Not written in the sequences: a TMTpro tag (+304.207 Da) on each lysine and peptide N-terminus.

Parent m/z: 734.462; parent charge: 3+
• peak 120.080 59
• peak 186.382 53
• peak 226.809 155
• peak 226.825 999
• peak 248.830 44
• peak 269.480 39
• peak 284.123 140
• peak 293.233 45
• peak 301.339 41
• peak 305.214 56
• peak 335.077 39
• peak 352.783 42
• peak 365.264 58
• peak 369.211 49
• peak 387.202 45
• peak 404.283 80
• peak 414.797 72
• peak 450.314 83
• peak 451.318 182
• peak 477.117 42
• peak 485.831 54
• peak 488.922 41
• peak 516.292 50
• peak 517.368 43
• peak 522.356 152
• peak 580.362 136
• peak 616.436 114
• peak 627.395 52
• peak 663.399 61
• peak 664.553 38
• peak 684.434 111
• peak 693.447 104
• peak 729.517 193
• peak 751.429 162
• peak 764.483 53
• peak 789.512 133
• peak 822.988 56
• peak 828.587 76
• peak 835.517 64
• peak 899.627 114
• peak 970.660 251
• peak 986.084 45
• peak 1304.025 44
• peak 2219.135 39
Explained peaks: 451.318 is y1; 580.362 is y2; 693.447 is y3; 764.483 is y4; 835.517 is y5; 404.283 is b1; 517.368 is b2; 616.436 is b3; 729.517 is b4; 828.587 is b5; 899.627 is b6; 970.660 is b7; 284.123 is PEG internal; 305.214 is whole tag
Putative peptide: VLVLVAAPEGIAALEK
Match confidence: 99%
Elemental formula: C90[13C]14H179N19[15N]4O27; Matched intensity: 36%; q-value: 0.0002; Residues the ladder does not order: P8-I11

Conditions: The proteins were cleaved with trypsin. Instrument of acquisition: Orbitrap Fusion Lumos.